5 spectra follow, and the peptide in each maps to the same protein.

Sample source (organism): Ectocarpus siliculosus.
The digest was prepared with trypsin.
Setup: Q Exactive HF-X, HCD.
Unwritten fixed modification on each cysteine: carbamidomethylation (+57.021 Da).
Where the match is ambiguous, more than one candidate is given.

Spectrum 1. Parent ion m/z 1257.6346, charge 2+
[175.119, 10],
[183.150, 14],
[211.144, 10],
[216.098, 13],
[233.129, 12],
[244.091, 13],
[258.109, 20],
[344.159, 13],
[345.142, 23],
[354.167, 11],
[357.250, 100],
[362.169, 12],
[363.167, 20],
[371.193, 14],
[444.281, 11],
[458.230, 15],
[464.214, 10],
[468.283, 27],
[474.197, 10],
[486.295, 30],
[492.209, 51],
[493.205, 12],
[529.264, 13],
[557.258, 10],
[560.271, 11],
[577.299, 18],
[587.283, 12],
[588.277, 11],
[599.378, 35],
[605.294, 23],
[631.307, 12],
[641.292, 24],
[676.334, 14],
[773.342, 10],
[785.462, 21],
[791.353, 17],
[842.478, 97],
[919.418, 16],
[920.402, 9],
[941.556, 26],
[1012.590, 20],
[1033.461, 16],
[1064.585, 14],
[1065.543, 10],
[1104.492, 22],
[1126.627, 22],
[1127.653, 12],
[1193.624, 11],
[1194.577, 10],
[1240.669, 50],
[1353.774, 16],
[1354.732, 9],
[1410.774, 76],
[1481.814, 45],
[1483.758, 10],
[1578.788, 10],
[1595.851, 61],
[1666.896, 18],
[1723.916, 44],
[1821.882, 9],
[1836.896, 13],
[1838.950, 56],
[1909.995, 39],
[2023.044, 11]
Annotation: 357.250 [y3 +PIK], 486.295 [y4 +E], 599.378 [y5 +L], 785.462 [y6 +W], 842.478 [y7 +G], 941.556 [y8 +V], 1012.590 [y9 +A], 1126.627 [y10 +N], 1240.669 [y11 +N], 1353.774 [y12 +L], 1410.774 [y13 +G], 1481.814 [y14 +A], 1595.851 [y15 +N], 1666.896 [y16 +A], 1723.916 [y17 +G], 1838.950 [y18 +D], 1909.995 [y19 +A], 2023.044 [y20 +L], 363.167 [b3 +FSQ], 492.209 [b4 +E], 605.294 [b5 +L], 676.334 [b6 +A], 791.353 [b7 +D], 919.418 [b9 +GA], 1033.461 [b10 +N], 1104.492 [b11 +A], 468.283 [y4-H2O], 474.197 [b4-H2O], 587.283 [b5-H2O], 588.277 [b5-NH3], 773.342 [b7-H2O], 464.214 [a4], 577.299 [a5], 183.150 [int. PI-CO], 211.144 [int. PI], 216.098 [int. SQ], 258.109 [int. QE], 345.142 [int. SQE], 371.193 [int. QEL]
Putative peptide: FSQELADGANAGLNNAVGWLEPIK [confident, 99%]

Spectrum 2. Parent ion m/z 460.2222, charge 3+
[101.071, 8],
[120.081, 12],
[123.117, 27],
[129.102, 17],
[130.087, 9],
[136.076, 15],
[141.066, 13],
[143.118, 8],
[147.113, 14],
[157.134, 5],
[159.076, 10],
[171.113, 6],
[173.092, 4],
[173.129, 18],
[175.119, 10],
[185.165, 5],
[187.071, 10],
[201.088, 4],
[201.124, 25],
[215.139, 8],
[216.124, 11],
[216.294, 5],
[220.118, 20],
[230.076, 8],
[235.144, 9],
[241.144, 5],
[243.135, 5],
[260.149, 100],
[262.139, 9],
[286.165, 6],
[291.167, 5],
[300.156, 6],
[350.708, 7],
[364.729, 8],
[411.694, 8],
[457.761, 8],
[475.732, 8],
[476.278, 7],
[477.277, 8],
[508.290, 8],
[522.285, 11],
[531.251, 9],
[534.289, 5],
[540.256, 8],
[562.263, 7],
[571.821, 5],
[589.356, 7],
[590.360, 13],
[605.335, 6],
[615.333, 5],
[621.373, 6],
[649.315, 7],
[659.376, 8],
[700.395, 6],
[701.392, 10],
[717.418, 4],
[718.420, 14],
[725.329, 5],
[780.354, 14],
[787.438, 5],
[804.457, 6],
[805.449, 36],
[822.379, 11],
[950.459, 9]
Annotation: 147.113 [y1 +K], 291.167 [y3 +GS], 534.289 [y5 +KD], 649.315 [y6 +D], 780.354 [y7 +M], 950.459 [y9 +GI], 475.732 [y9++], 540.256 [y10++ +E], 187.071 [b2 +AD], 300.156 [b3 +I], 129.102 [y1-H2O], 130.087 [y1-NH3], 531.251 [y10-H2O++], 159.076 [a2]
Putative peptide: ADIEGIMDKDGSK [confident, 99%]

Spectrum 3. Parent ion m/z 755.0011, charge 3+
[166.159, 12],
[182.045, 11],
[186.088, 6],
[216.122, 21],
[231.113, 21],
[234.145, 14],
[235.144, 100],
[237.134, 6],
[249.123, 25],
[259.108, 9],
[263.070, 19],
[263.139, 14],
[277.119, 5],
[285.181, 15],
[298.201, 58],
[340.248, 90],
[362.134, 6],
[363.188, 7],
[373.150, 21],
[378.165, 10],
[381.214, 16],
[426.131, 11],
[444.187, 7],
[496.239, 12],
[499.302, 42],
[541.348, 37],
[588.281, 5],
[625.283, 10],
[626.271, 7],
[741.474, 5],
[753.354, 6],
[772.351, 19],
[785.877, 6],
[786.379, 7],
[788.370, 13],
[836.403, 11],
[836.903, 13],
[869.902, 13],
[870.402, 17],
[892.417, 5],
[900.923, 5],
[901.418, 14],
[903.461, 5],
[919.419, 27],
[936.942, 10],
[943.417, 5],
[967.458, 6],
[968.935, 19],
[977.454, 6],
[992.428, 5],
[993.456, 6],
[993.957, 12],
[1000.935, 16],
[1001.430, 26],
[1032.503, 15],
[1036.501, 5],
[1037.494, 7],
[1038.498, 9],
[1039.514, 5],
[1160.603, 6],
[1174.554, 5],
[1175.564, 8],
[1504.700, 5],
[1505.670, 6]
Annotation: 234.145 [y2 +SK], 381.214 [y3 +F], 496.239 [y4 +D], 625.283 [y5 +E], 772.351 [y6 +F], 919.419 [y7 +F], 1032.503 [y8 +L], 1160.603 [y9 +K], 1504.700 [y12 +DND], 788.370 [y13++ +A], 869.902 [y14++ +Y], 943.417 [y15++ +M[Oxidation]], 1000.935 [y16++ +D], 263.139 [b2 +YV], 378.165 [b3 +D], 968.935 [y16-CH4SO++], 992.428 [y16-NH3++], 235.144 [a2], 426.131 [int. DM[Oxidation]Y], 870.402 [y14++ isotope], 1001.430 [y16++ isotope]
Putative peptide: YVDM[Oxidation]YADNDKLFFEDFSK [confident, 99%]

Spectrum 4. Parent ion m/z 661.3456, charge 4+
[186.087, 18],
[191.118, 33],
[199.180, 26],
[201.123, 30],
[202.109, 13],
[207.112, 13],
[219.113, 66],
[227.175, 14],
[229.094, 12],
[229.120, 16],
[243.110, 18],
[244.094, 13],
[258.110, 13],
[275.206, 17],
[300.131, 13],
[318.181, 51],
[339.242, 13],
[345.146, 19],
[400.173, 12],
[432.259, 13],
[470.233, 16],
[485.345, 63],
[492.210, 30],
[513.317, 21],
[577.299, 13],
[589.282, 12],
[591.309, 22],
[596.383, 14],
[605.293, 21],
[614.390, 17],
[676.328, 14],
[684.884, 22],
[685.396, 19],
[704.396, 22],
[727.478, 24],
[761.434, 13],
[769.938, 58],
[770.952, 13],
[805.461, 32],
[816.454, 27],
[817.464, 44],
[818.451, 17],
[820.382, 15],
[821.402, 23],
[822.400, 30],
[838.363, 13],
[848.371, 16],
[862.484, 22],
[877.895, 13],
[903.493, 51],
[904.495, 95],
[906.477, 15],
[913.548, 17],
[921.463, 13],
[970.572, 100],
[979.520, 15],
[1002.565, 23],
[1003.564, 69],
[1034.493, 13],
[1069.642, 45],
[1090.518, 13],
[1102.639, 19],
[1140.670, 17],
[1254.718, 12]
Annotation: 275.206 [y2 +KK], 485.345 [y4 +PI], 614.390 [y5 +E], 727.478 [y6 +L], 913.548 [y7 +W], 970.572 [y8 +G], 1069.642 [y9 +V], 1140.670 [y10 +A], 1254.718 [y11 +N], 684.884 [y12++ +N], 769.938 [y14++ +GL], 805.461 [y15++ +A], 862.484 [y16++ +N], 492.210 [b4], 605.293 [b5 +L], 676.328 [b6 +A], 848.371 [b8 +DG], 596.383 [y5-H2O], 761.434 [y14-NH3++], 207.112 [a2], 577.299 [a5], 820.382 [a8], 243.110 [int. GAN], 244.094 [int. ADG], 300.131 [int. NNA], 339.242 [int. PIK]
Putative peptide: FSQELADGANAGLNNAVGWLEPIKK [confident, 99%]
Probable co-eluting peptide: AFVVSGVLDSLGR/2 at m/z 660.37, with 219.113 [b2], 318.181 [b3], 432.259 [y4], 816.454 [y8], 903.493 [y9], 1002.565 [y10]

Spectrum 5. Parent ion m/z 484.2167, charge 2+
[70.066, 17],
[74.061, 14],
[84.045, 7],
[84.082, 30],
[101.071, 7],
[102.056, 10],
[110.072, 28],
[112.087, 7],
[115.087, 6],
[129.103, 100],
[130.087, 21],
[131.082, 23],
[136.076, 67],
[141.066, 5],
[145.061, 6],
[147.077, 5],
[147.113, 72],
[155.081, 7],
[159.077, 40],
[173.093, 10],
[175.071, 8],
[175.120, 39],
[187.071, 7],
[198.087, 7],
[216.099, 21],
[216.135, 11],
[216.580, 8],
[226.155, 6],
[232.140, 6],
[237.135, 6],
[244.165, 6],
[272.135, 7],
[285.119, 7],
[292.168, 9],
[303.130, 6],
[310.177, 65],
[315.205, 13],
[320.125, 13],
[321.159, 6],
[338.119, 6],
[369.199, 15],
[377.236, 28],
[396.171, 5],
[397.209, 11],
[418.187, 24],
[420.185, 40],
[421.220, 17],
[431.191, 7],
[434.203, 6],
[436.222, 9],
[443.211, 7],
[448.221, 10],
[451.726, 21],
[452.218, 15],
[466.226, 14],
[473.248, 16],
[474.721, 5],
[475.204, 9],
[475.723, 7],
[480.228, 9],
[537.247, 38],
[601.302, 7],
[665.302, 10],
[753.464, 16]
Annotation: 175.120 [y1 +R], 480.228 [y4 +GTM[Oxidation]], 537.247 [y5 +G], 665.302 [y6 +Q], 159.077 [b2 +TG], 216.099 [b3 +G], 303.130 [b4 +S], 431.191 [b5 +Q], 473.248 [y5-CH4SO], 141.066 [b2-H2O], 198.087 [b3-H2O], 285.119 [b4-H2O], 74.061 [a1], 131.082 [a2], 452.218 [precursor-CH4SO++], 84.045 [Q-NH3 immonium], 101.071 [Q immonium], 112.087 [R-NH3 immonium]
Putative peptide: TGGSQGGTM[Oxidation]R [confident, 99%]

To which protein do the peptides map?
Cytochrome c peroxidase, mitochondrial (Esi_0009_0009, D8LTK5).

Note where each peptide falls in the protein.
ADIEGIMDKDGSK (99-111), TGGSQGGTMR (132-141), FSQELADGANAGLNNAVGWLEPIK (142-165), FSQELADGANAGLNNAVGWLEPIKK (142-166), YVDMYADNDKLFFEDFSK (322-339).

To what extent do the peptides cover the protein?
Residues covered: 66; residues in the protein: 357; coverage: 18%.